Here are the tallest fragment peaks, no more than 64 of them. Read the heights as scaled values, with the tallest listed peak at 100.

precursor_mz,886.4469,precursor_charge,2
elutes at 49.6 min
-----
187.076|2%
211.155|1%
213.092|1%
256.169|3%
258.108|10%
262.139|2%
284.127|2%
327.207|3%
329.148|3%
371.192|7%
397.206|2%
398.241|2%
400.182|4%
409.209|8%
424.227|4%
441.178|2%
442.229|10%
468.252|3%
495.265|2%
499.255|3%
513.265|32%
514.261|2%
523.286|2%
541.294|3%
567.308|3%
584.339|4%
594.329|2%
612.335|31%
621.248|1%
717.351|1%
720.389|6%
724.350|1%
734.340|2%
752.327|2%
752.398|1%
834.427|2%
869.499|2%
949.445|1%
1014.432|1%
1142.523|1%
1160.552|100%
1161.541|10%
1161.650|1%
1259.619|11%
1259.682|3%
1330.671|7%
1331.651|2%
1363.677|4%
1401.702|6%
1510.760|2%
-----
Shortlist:
- DAALAAVPNDNPTIFDK	99%
Monoisotopic mass: 1770.8788 Da
Explained intensity: 78%
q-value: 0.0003
Precursor neutral mass: 1770.879 Da
Order not shown by the fragments: D1-A3, P8-N9, P12-I14, D16-K17
Ions assigned: 262.139 is y2, 409.209 is y3, 720.389 is y6, 834.427 is y7, 949.445 is y8, 1160.552 is y10, 1259.619 is y11, 1330.671 is y12, 1401.702 is y13, 258.108 is b3, 371.192 is b4, 442.229 is b5, 513.265 is b6, 612.335 is b7, 1363.677 is b14, 1510.760 is b15, 424.227 is b5-H2O, 495.265 is b6-H2O, 594.329 is b7-H2O, 584.339 is a7

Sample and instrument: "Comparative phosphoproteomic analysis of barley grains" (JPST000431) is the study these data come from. Sample conditions: organism: Hordeum vulgare; material: seed embryo; extract: phosphopeptide enrichment (HAMMOC). The protease used was trypsin. The spectra were recorded on TripleTOF 5600.